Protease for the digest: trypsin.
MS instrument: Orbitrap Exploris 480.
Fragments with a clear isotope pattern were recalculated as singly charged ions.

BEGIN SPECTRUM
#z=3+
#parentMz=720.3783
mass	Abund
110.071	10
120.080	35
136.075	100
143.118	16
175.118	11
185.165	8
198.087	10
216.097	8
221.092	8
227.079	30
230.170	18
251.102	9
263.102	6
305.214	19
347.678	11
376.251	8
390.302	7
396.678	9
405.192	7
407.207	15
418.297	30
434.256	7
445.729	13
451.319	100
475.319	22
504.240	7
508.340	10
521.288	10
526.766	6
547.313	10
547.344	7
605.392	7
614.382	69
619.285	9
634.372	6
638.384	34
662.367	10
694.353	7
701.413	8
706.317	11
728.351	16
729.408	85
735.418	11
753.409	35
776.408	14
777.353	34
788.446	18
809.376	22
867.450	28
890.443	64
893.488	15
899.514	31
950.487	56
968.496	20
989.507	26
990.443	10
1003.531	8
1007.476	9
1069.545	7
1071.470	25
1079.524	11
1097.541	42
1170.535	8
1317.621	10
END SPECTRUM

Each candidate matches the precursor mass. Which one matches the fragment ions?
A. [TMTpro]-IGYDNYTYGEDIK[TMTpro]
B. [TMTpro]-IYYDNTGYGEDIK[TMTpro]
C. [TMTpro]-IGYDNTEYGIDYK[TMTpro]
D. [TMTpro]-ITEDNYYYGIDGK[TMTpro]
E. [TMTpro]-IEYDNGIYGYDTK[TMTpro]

Best fit: C
The b and y ion matches total 6 for A, 2 for B, 12 for C, 3 for D and 3 for E.

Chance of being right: 99%
Marked peaks: imm(Y) 136.075, y1 451.319, y3 729.408, y2 614.382, b6-18 950.487, b7 1097.541, b4 753.409, b3 638.384, y5 899.514, b1 418.297, b5 867.450, b2 475.319, b6 968.496, whole tag 305.214, b7-18 1079.524, int NT-18 198.087, b9 1317.621, int GY 221.092, int NT 216.097, a1 390.302, a7 1069.545